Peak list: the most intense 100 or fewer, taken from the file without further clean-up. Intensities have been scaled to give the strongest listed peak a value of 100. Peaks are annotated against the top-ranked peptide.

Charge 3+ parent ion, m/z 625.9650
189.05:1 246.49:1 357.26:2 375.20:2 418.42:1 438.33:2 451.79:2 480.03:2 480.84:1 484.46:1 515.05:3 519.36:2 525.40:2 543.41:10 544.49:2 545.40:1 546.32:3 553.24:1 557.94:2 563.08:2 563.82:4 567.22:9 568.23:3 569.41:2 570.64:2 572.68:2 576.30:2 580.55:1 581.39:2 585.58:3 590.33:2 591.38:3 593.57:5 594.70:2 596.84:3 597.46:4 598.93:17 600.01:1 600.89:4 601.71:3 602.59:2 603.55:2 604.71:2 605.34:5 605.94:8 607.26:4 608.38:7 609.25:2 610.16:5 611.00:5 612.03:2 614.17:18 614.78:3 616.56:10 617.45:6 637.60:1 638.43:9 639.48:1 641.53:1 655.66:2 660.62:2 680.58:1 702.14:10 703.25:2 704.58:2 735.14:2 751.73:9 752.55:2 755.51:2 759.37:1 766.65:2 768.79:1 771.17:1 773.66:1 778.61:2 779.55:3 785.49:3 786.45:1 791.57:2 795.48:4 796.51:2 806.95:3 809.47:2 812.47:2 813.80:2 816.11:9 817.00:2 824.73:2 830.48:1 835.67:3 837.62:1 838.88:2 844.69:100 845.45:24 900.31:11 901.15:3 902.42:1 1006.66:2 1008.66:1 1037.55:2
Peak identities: 375.20 = b(4), 543.41 = y(10) 2+, 546.32 = b(11) 2+, 567.22 = y(5), 568.23 = y(5) isotope, 638.43 = y(6), 639.48 = y(6) isotope, 702.14 = y(13) 2+, 751.73 = y(14) 2+, 816.11 = y(15) 2+, 844.69 = y(16) 2+, 900.31 = y(8), 901.15 = y(8) isotope
ID: STGEVM[Oxidation]GIGKDFASAFDK
Match confidence: very high
Error: +0.6 ppm
Bond coverage: 9 of 17
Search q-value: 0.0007
Precursor neutral mass: 1874.873 Da
Stretches of unproven order: S1-T2, M6-I8, G9-K10, S14-K18

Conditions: The study covers Bathymodiolus thermophilus and Bathymodiolus azoricus. Cleavage enzyme: trypsin. Low-resolution MS/MS; allow 0.5 m/z on fragment masses.